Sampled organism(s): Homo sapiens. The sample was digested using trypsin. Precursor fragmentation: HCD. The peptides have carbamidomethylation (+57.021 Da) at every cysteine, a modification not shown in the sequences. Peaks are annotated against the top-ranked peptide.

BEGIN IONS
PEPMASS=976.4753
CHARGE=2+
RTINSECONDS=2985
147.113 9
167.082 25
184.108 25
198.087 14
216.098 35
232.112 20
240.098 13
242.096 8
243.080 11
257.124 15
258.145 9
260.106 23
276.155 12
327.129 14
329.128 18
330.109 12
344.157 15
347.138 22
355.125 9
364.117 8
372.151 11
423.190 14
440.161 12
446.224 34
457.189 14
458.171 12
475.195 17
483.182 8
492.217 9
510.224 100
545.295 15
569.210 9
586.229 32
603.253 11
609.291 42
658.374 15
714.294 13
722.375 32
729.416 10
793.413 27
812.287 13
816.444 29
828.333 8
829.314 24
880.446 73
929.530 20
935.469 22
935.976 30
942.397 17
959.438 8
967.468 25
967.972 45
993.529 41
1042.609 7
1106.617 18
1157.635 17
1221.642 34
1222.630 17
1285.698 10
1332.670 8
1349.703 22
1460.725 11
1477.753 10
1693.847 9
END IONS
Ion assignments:
147.11: y1 +K
276.16: y2 +E
423.19: y3 +M[Oxidation]
510.22: y4 +S
609.29: y5 +V
722.38: y6 +L
793.41: y7 +A
880.45: y8 +S
993.53: y9 +L
1106.62: y10 +L
1221.64: y11 +D
1349.70: y12 +Q
1477.75: y13 +Q
260.11: b2 +QM
347.14: b3 +S
475.20: b4 +Q
603.25: b5 +Q
258.15: y2-H2O
446.22: y4-CH4SO
492.22: y4-H2O
658.37: y6-CH4SO
729.42: y7-CH4SO
816.44: y8-CH4SO
929.53: y9-CH4SO
1042.61: y10-CH4SO
545.30: y10-NH3++
1157.64: y11-CH4SO
1285.70: y12-CH4SO
1332.67: y12-NH3
1460.73: y13-NH3
242.10: b2-H2O
243.08: b2-NH3
329.13: b3-H2O
330.11: b3-NH3
457.19: b4-H2O
458.17: b4-NH3
586.23: b5-NH3
714.29: b6-NH3
828.33: b7-H2O
829.31: b7-NH3
942.40: b8-NH3
232.11: a2
967.47: precursor-H2O++
967.97: precursor-NH3++
198.09: int(SQ-H2O)
216.10: int(SQ)
257.12: int(QQ)
344.16: int(SQQ)
364.12: int(SM[Oxidation]E)
372.15: int(QQD)
Candidates, best first:
#1 QMSQQQDLLSALVSM[Oxidation]EK: 0.99
Modifications: oxidation on M15 | Chemical formula: C80H138N22O30S2 | Monoisotopic mass: 1950.9391 Da | Bond coverage: 15 of 16 | Protein: Cation channel sperm-associated protein 4 (CATSPER4, Q7RTX7) | Protein positions: 439-455 | Organism: Homo sapiens | Precursor neutral mass: 1950.936 Da